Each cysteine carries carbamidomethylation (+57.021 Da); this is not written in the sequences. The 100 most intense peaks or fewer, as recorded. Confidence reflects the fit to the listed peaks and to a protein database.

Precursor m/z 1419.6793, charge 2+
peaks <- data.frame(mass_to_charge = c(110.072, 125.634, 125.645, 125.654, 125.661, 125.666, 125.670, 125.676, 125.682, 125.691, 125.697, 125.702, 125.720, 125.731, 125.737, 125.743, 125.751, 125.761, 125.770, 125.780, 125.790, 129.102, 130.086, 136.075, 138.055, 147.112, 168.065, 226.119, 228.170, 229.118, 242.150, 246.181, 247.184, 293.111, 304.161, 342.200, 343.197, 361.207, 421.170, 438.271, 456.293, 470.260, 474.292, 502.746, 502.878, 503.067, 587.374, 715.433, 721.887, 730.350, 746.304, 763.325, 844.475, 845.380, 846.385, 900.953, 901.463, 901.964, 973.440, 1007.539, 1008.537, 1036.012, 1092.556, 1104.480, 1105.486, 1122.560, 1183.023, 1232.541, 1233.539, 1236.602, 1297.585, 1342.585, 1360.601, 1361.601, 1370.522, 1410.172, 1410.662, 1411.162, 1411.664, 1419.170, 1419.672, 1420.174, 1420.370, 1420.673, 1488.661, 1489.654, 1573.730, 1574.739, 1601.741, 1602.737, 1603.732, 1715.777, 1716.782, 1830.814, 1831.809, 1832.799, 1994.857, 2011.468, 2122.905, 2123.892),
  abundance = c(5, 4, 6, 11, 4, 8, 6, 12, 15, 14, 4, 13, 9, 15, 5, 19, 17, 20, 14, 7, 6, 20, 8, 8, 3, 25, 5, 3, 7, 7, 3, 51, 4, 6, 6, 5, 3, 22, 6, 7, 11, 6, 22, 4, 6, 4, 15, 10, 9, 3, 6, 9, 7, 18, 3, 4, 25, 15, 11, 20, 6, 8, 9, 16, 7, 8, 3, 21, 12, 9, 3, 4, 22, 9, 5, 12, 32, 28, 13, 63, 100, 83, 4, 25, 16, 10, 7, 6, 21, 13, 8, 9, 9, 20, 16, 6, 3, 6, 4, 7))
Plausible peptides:
- EMAEIRDQMQQQLNDYEQLLDVK isolated at M+1 90%
Theoretical neutral mass: 2836.3371 Da; Protein: Lamin-B1 (LMNB1, P20700); Location: 345-367; Taxon: Homo sapiens; Neutral mass: 2837.344 Da (M+1 peak); Residues the ladder does not order: E1-R6
Assignments:
y(1): 147.112
y(2): 246.181
y(3): 361.207
y(4): 474.292
y(5): 587.374
y(6): 715.433
y(7): 844.475
y(8): 1007.539
y(9): 1122.560
y(10): 1236.602
b(6): 730.350
b(7): 845.380
b(8): 973.440
b(9): 1104.480
b(10): 1232.541
b(11): 1360.601
b(12): 1488.661
b(13): 1601.741
b(14): 1715.777
b(15): 1830.814
b(17): 2122.905
y(1)-H2O: 129.102
y(1)-NH3: 130.086
y(2)-H2O: 228.170
y(3)-H2O: 343.197
b(11)-H2O: 1342.585
precursor-H2O++: 1410.172
precursor-NH3++: 1410.662
precursor++: 1419.170
int(LD): 229.118
int(QL): 242.150
int(YE): 293.111
int(LLD): 342.200
int(YEQ): 421.170
int(QLLD): 470.260
Y immonium: 136.075
y(2) isotope: 247.184
b(7) isotope: 846.385
y(8) isotope: 1008.537
b(9) isotope: 1105.486
b(10) isotope: 1233.539
b(11) isotope: 1361.601
precursor-NH3++ isotope: 1411.162
precursor-NH3++ 2nd isotope: 1411.664
precursor++ isotope: 1419.672
precursor++ 2nd isotope: 1420.174
precursor++ 3rd isotope: 1420.673
b(12) isotope: 1489.654
b(13) isotope: 1602.737
b(13) 2nd isotope: 1603.732
b(14) isotope: 1716.782
b(15) isotope: 1831.809
b(15) 2nd isotope: 1832.799
b(17) isotope: 2123.892

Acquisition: The specimen is from Homo sapiens. Conditions of this sample: material: Burkitt lymphoma cells; extract: whole proteome; method: Q Exactive LC-MS/MS. Enzymatic digestion was performed using trypsin. Fragmentation | HCD.